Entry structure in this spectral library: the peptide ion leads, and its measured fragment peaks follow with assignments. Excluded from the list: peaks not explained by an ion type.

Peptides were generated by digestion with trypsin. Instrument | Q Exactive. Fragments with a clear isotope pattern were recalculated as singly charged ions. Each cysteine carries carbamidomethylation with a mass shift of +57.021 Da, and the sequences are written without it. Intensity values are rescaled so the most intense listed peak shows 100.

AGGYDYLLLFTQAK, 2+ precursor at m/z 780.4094
[101.071] 9 <a2>
[120.081] 9 <imm. F>
[129.066] 11 <b2>
[129.102] 7 <y1-H2O>
[130.086] 6 <y1-NH3>
[136.075] 100 <imm. Y>
[147.113] 9 <y1>
[186.087] 16 <b3>
[193.097] 22 <internal GY-CO>
[218.150] 20 <y2>
[221.091] 7 <internal GY>
[227.175] 10 <internal LL>
[230.113] 8 <internal TQ>
[249.159] 5 <internal YL-CO>
[261.159] 5 <internal LF>
[277.154] 8 <internal YL>
[279.096] 23 <internal YD>
[328.196] 9 <y3-H2O>
[329.182] 16 <y3-NH3>
[336.118] 20 <internal GYD>
[346.208] 11 <y3>
[392.180] 10 <internal DYL>
[393.138] 12 <internal GGYD>
[446.167] 10 <b5-H2O>
[447.256] 34 <y4>
[464.176] 14 <b5>
[594.322] 42 <y5>
[707.406] 44 <y6>
[820.489] 48 <y7>
[933.572] 27 <y8>
[1096.641] 12 <y9>
Match probability: 0.99

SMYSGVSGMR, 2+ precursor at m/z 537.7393
[104.053] 5 <imm. M>
[136.076] 100 <imm. Y>
[158.093] 5 <y1-NH3>
[175.119] 18 <y1>
[191.085] 64 <a2>
[219.079] 29 <b2>
[223.107] 8 <internal YS-CO>
[251.103] 7 <internal YS>
[363.180] 6 <y3>
[433.187] 6 <y4-NH3>
[450.212] 20 <y4>
[549.277] 7 <y5>
[606.301] 40 <y6>
[693.333] 70 <y7>
[838.385] 5 <y8-H2O>
[856.396] 69 <y8>
Match probability: 0.99

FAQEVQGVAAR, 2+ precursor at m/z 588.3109
[101.071] 62 <imm. Q>
[102.055] 10 <imm. E>
[120.080] 100 <imm. F>
[158.092] 12 <y1-NH3>
[175.118] 34 <y1>
[191.117] 51 <a2>
[200.102] 14 <internal AQ>
[201.123] 64 <internal EV-CO>
[219.112] 26 <b2>
[229.115] 19 <internal EV>
[230.112] 25 <internal QE-CO>
[240.097] 12 <internal QE-H2O>
[258.108] 26 <internal QE>
[317.193] 28 <y3>
[347.169] 11 <b3>
[357.175] 10 <internal QEV>
[473.280] 54 <y5>
[584.312] 19 <y6-NH3>
[601.339] 79 <y6>
[700.406] 67 <y7>
[829.449] 60 <y8>
[939.497] 42 <y9-H2O>
Match probability: 0.99

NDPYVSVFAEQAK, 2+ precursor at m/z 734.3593
[120.081] 20 <imm. F>
[129.102] 17 <y1-H2O>
[130.086] 7 <y1-NH3>
[136.075] 28 <imm. Y>
[147.113] 11 <y1>
[202.082] 23 <a2>
[213.086] 8 <internal DP>
[218.149] 9 <y2>
[230.077] 19 <b2>
[233.128] 97 <internal PY-CO>
[261.123] 100 <internal PY>
[310.102] 13 <b3-NH3>
[327.129] 20 <b3>
[328.197] 7 <y3-H2O>
[329.182] 11 <y3-NH3>
[334.175] 7 <internal SVF>
[346.209] 14 <y3>
[348.155] 8 <internal FAE>
[360.190] 26 <internal PYV>
[447.222] 8 <internal PYVS>
[475.252] 15 <y4>
[546.287] 21 <y5>
[693.355] 41 <y6>
[792.420] 18 <y7>
[879.454] 78 <y8>
[978.519] 40 <y9>
[1238.632] 13 <y11>
Match probability: 0.99

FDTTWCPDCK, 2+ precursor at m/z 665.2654
[120.081] 100 <imm. F>
[129.102] 51 <y1-H2O>
[130.086] 26 <y1-NH3>
[147.112] 49 <y1>
[159.091] 20 <imm. W>
[235.108] 18 <a2>
[263.102] 34 <b2>
[307.143] 59 <y2>
[519.219] 52 <y4>
[679.245] 29 <y5>
[865.326] 18 <y6>
Match probability: 0.99